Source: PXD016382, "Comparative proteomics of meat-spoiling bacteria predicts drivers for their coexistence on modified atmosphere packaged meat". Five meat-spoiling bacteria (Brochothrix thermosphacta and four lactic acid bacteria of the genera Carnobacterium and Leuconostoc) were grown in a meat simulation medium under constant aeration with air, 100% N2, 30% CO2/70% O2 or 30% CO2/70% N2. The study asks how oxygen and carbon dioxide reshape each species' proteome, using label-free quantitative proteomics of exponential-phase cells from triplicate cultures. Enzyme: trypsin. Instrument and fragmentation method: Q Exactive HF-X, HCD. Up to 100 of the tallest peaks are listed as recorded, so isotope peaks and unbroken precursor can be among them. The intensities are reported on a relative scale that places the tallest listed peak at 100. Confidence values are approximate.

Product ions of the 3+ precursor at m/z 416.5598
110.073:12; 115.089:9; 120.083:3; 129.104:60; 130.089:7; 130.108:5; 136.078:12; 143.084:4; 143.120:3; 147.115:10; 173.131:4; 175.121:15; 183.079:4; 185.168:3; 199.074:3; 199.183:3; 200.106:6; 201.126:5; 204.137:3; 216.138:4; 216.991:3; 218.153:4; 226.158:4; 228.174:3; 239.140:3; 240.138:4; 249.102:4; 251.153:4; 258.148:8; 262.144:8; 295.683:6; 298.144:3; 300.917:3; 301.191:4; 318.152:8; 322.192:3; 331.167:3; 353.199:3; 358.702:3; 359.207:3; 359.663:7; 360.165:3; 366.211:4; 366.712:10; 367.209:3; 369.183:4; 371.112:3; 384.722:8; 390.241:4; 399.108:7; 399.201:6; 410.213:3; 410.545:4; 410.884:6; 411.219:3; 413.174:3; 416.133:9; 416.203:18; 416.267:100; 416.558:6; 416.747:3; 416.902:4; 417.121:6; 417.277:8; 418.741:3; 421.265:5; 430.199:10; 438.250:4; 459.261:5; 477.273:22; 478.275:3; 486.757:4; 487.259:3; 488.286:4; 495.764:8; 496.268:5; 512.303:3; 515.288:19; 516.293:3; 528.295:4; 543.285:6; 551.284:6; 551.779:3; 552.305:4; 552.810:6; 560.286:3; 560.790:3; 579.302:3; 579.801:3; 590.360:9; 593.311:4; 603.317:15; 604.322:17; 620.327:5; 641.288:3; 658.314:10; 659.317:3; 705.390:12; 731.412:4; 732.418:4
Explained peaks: 147.115 (y(1)), 262.144 (y(2)), 390.241 (y(3)), 477.273 (y(4)), 239.140 (y(4)++), 590.360 (y(5)), 295.683 (y(5)++), 705.390 (y(6)), 353.199 (y(6)++), 438.250 (y(8)++), 495.764 (y(9)++), 560.286 (y(10)++), 258.148 (b(2)), 430.199 (b(4)), 543.285 (b(5)), 658.314 (b(6)), 551.284 (b(10)++), 129.104 (y(1)-H2O), 130.089 (y(1)-NH3), 459.261 (y(4)-H2O), 486.757 (y(9)-H2O++), 240.138 (b(2)-H2O), 413.174 (b(4)-NH3), 641.288 (b(6)-NH3), 515.288 (a(5)), 410.884 (precursor-NH3+++), 416.558 (precursor+++), 331.167 (int SKD), 130.108 (y(1)-H2O isotope), 411.219 (precursor-NH3+++ isotope), 478.275 (y(4) isotope), 487.259 (y(9)-H2O++ isotope), 496.268 (y(9)++ isotope), 516.293 (a(5) isotope), 560.790 (y(10)++ isotope), 659.317 (b(6) isotope)
Candidate: KEN[+0.9840]GIDLSKDK - very high, 99%
Formula: C52H90N14O21
Precursor error: +13.7 ppm
Share of listed intensity explained: 39%
Bond coverage: 10 of 10
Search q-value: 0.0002
Protein match: Chaperone protein DnaK (dnaK, A0A1D2KP24)
Location: 216-226
Protein's organism: Brochothrix thermosphacta
Measured neutral mass: 1246.658 Da
Stretches of unproven order: none